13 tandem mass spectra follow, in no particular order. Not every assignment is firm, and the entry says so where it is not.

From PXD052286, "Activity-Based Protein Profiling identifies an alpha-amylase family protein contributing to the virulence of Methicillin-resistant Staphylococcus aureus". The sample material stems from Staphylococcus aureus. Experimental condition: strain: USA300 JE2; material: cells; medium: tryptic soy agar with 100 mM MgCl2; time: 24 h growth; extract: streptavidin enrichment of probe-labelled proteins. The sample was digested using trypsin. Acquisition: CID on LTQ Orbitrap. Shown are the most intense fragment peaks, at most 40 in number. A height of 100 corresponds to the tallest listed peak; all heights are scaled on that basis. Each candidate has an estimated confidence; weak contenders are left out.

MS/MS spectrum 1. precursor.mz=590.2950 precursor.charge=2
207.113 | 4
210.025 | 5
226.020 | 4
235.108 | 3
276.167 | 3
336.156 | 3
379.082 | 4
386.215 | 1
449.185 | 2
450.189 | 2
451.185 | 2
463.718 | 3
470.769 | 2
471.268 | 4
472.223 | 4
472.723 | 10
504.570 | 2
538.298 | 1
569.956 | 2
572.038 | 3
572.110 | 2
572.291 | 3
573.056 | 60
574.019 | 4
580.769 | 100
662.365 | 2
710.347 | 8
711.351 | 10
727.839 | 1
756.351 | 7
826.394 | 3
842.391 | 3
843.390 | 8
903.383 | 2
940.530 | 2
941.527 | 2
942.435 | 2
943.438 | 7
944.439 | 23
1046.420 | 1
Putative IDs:
- AMSDLYLNPR, 60%
Neutral mass: 1178.575 Da
Peak identities: 386.215 [y3], 662.365 [y5]

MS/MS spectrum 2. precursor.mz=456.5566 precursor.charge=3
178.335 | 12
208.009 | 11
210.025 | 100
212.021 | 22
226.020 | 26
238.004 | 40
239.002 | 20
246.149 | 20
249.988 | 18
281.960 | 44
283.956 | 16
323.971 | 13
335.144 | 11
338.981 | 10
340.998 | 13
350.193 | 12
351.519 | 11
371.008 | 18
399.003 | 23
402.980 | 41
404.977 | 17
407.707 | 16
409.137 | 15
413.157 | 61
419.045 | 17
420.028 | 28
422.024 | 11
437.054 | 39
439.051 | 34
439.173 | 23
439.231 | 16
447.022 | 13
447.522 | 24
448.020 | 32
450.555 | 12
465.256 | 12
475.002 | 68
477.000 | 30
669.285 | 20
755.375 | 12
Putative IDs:
- LRNDSLDESYR, 60%
Neutral mass: 1366.648 Da
Peak identities: 335.144 [y5++], 350.193 [b6++], 407.707 [b7++], 450.555 [precursor-H2O+++], 669.285 [y5]

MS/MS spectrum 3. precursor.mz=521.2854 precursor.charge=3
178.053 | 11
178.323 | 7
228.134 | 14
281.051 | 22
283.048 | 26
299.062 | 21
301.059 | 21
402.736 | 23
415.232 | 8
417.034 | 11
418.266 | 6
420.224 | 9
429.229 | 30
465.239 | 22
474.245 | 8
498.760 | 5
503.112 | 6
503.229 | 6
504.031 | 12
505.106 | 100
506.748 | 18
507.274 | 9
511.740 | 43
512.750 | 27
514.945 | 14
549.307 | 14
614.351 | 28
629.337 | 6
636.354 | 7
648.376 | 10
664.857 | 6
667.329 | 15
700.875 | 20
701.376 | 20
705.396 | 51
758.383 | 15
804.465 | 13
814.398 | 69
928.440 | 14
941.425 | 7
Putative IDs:
- WKNESIVGVMLASK, 99%
Modifications: none; Organism: Staphylococcus aureus; Neutral mass: 1560.834 Da
Peak identities: 402.736 [y8++], 418.266 [y4], 420.224 [b7-H2O++], 429.229 [b3], 498.760 [b9-NH3++], 507.274 [b9++], 549.307 [y5], 629.337 [b11++], 648.376 [y6], 664.857 [b12++], 705.396 [y7], 758.383 [b6], 804.465 [y8]

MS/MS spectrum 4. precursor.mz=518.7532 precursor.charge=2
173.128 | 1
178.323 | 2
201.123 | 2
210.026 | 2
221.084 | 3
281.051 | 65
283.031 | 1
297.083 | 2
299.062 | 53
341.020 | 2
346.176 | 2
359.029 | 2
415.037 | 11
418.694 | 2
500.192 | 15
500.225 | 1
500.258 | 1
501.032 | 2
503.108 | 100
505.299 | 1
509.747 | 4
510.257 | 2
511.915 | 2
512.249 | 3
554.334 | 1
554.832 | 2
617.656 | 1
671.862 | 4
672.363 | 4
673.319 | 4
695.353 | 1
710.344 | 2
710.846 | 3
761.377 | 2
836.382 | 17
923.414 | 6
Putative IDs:
- ISYYFSEK, 90%
Modifications: none; Neutral mass: 1035.492 Da
Peak identities: 173.128 [a2], 201.123 [b2], 346.176 [b3-H2O], 418.694 [y6++], 509.747 [precursor-H2O++], 510.257 [y4], 673.319 [y5], 836.382 [y6], 923.414 [y7]

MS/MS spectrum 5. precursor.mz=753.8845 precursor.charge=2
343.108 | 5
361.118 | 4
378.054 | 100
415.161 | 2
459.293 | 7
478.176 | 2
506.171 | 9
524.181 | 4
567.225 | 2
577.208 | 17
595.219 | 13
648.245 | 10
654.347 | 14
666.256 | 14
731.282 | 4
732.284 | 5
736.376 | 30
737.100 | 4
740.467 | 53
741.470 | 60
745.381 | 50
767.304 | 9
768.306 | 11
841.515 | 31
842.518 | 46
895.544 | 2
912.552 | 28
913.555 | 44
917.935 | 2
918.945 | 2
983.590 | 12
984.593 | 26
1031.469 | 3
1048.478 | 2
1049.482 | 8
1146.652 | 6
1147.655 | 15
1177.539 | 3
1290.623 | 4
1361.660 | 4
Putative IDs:
- EAC(cam)YAATPAIQLAK, 90%
Modifications: carbamidomethylation on C3; Neutral mass: 1505.754 Da
Peak identities: 343.108 [b3-H2O], 361.118 [b3], 459.293 [y4], 506.171 [b4-H2O], 524.181 [b4], 567.225 [a5], 577.208 [b5-H2O], 595.219 [b5], 648.245 [b6-H2O], 666.256 [b6], 740.467 [y7], 767.304 [b7], 841.515 [y8], 912.552 [y9], 983.590 [y10], 1048.478 [b10], 1146.652 [y11]

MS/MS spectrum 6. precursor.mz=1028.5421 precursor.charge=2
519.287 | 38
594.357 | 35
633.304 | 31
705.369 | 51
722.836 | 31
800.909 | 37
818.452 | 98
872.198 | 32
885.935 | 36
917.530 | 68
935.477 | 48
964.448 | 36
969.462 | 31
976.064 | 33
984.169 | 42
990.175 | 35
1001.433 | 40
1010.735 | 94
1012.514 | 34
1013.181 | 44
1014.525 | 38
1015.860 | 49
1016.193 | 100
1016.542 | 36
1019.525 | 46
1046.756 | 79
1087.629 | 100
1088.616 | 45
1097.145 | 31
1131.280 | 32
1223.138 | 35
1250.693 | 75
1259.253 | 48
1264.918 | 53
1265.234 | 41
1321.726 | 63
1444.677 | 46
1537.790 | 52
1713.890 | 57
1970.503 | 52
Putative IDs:
- YLTEDIAYGLVLWSSLGR, 90%
Modifications: none; Neutral mass: 2055.070 Da
Peak identities: 519.287 [y5], 705.369 [y6], 818.452 [y7], 917.530 [y8], 969.462 [b8], 1019.525 [precursor-H2O++], 1087.629 [y10], 1250.693 [y11], 1321.726 [y12], 1537.790 [b13]

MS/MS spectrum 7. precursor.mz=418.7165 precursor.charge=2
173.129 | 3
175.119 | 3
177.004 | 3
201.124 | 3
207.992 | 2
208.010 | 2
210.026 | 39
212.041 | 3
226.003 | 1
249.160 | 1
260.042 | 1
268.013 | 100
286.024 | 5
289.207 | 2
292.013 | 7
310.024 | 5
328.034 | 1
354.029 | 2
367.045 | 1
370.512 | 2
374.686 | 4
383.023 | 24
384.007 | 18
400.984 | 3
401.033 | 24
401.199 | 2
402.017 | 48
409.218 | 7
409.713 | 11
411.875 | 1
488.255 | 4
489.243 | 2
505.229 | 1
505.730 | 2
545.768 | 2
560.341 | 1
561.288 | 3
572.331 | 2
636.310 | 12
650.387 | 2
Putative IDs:
- SLFNEAR, 90%
Modifications: none; Neutral mass: 835.418 Da
Peak identities: 173.129 [a2], 175.119 [y1], 201.124 [b2], 409.713 [precursor-H2O++], 489.243 [y4], 636.310 [y5]

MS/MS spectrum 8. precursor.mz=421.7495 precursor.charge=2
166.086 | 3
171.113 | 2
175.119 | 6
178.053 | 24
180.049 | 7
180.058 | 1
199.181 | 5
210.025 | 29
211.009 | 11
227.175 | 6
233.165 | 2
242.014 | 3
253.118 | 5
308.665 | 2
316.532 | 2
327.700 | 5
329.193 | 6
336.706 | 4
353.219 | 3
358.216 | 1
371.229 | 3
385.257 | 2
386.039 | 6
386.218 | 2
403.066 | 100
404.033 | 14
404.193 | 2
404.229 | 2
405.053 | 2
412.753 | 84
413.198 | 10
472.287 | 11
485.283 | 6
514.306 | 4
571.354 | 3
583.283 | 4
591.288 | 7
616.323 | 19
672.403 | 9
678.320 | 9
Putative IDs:
- LLMGVPGR, 90%
Modifications: none; Neutral mass: 841.484 Da
Peak identities: 175.119 [y1], 199.181 [a2], 227.175 [b2], 308.665 [y6++], 329.193 [y3], 358.216 [b3], 485.283 [y5], 514.306 [b5], 616.323 [y6]

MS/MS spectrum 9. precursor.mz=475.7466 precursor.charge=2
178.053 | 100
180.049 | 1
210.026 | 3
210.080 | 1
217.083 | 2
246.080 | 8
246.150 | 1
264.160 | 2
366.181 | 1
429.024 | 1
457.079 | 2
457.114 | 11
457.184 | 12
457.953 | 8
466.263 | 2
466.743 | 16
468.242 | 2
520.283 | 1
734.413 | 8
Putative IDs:
- TDTIELMK, 90%
Modifications: none; Organism: Staphylococcus aureus; Neutral mass: 949.479 Da
Peak identities: 217.083 [b2], 466.743 [precursor-H2O++], 520.283 [y4], 734.413 [y6]

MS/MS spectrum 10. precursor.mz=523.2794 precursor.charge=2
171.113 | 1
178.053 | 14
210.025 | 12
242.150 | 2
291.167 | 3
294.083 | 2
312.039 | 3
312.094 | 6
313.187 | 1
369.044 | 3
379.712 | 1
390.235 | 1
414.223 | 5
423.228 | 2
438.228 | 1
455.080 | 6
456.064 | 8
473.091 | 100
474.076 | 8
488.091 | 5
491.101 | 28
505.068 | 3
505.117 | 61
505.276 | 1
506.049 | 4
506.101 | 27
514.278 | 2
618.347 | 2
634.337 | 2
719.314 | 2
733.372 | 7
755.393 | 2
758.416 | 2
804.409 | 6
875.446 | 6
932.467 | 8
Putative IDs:
- IGAADDLVSGK, 90%
Modifications: none; Neutral mass: 1044.544 Da
Peak identities: 171.113 [b2], 242.150 [b3], 291.167 [y3], 313.187 [b4], 390.235 [y4], 438.228 [y9++], 514.278 [precursor-H2O++], 618.347 [y6], 733.372 [y7], 755.393 [b8], 804.409 [y8], 875.446 [y9], 932.467 [y10]

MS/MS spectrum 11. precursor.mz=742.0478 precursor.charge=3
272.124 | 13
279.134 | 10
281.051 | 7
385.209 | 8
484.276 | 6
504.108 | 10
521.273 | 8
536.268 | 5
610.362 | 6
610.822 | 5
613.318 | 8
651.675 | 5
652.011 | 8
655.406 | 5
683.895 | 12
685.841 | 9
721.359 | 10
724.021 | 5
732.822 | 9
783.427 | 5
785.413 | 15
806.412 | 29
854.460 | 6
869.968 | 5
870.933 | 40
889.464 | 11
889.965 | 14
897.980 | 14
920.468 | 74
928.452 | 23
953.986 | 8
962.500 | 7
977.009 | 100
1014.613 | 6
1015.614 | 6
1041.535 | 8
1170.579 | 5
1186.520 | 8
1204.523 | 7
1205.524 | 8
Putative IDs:
- DGVIVEGLADALMNHSDLVQK, 90%
Modifications: none; Neutral mass: 2223.122 Da
Peak identities: 272.124 [b3], 385.209 [b4], 484.276 [b5], 536.268 [y9++], 613.318 [b6], 651.675 [y18+++], 652.011 [y18+++ isotope], 685.841 [y12++], 721.359 [y13++], 783.427 [b8], 806.412 [y15++], 854.460 [b9], 870.933 [y16++], 920.468 [y17++], 977.009 [y18++]

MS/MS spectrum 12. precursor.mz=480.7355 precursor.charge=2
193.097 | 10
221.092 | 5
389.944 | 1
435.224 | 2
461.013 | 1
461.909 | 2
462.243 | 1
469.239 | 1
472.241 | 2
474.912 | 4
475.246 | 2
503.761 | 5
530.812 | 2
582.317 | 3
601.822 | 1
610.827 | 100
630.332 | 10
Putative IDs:
- EDAAELANK, 60%
Neutral mass: 959.456 Da
Peak identities: no assignments

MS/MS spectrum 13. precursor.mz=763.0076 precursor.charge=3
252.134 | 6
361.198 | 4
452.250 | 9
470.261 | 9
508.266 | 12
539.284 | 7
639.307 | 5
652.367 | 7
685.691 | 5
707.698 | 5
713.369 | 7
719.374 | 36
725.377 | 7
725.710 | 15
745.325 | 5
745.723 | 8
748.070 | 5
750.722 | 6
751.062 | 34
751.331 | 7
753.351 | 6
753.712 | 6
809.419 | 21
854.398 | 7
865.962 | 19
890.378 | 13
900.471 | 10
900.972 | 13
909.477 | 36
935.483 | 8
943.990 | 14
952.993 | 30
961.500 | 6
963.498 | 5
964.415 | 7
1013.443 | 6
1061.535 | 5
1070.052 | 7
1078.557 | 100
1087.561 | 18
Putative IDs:
- MIAVNWNTQEDMTNMFWR, 90%
Modifications: none; Neutral mass: 2286.001 Da
Peak identities: 361.198 [y2], 508.266 [y3], 639.307 [y4], 753.351 [y5], 854.398 [y6]